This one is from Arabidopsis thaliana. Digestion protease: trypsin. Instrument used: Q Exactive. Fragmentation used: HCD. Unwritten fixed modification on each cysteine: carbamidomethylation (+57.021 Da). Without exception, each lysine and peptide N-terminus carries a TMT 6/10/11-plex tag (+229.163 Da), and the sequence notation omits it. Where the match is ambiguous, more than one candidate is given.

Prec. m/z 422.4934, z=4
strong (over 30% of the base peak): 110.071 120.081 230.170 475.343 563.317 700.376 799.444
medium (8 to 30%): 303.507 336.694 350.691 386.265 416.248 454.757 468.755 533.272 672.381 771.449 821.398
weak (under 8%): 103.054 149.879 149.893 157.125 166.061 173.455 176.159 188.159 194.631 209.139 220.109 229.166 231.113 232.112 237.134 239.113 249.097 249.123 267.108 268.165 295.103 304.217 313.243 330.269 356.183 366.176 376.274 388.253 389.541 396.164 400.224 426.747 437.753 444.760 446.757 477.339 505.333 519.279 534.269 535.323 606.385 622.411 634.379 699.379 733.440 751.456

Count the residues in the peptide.
It has 9 residues.

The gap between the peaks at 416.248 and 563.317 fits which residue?
The spacing comes out at 147.069. That corresponds to phenylalanine (F), residue mass 147.068.

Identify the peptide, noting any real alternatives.
WFHVHEFKV, probability 0.99

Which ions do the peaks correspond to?
y2+: 475.343
y3+: 622.411
y4+: 751.456
y5++: 444.760
b1+: 416.248
b2+: 563.317
b3+: 700.376
b3++: 350.691
b4+: 799.444
b4++: 400.224
b5++: 468.755
b6++: 533.272
y4-H2O+: 733.440
a1+: 388.253
a2+: 535.323
a3+: 672.381
a4+: 771.449
internal-HV-CO: 209.139
internal-HV: 237.134
internal-HE-CO: 239.113
internal-HE-H2O: 249.097
internal-HE: 267.108
internal-VHE: 366.176
internal-FK-CO: 477.339
internal-FK: 505.333
internal-EFK: 634.379
Imm-H: 110.071
Imm-F: 120.081
tag ion: 230.170